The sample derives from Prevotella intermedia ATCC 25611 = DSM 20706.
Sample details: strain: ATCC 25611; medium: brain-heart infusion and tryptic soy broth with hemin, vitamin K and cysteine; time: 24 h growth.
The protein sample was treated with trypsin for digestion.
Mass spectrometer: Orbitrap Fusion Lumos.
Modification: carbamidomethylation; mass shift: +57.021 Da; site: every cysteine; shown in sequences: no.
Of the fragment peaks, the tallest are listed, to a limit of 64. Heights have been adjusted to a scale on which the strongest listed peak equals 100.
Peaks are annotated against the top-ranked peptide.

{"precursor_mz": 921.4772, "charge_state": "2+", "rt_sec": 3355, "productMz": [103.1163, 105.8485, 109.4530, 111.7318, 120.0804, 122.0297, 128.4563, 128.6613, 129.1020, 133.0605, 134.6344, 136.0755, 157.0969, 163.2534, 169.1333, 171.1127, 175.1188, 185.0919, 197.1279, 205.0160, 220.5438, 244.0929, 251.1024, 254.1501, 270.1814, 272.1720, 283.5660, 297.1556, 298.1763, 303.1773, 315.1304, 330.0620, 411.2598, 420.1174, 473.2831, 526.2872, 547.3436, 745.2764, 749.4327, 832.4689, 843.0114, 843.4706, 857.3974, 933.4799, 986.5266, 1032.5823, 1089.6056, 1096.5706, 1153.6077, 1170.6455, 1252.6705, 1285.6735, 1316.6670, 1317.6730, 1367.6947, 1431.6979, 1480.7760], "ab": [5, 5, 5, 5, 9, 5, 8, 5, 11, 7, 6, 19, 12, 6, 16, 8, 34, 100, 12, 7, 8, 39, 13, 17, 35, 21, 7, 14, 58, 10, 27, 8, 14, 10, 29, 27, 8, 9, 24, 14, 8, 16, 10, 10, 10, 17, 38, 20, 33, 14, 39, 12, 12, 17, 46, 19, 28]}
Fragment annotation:
  175.1188 y(1) +R
  303.1773 y(2) +Q
  473.2831 y(4) +GL
  749.4327 y(6) +YL
  1153.6077 y(10)
  1316.6670 y(11) +Y
  1431.6979 y(12) +D
  185.0919 b(2) +(+26)-TG
  298.1763 b(3) +I
  411.2598 b(4) +I
  526.2872 b(5) +D
  832.4689 y(7)-CH4SO
  1032.5823 y(9)-CH4SO
  1089.6056 y(10)-CH4SO
  1252.6705 y(11)-CH4SO
  1367.6947 y(12)-CH4SO
  1480.7760 y(13)-CH4SO
  157.0969 a(2)
  270.1814 a(3)
  171.1127 internal GI
  136.0755 imm(Y)
  1317.6730 y(11) M+1
Proposed sequence: (+26)-TGIIDYGSLM(ox)YLGLQR
Assignment confidence: good, 85%
Runners-up: none close
Theoretical neutral mass: 1840.9393 Da; Precursor error: +0.3 ppm; Explained intensity: 62%; Bond coverage: 9 of 15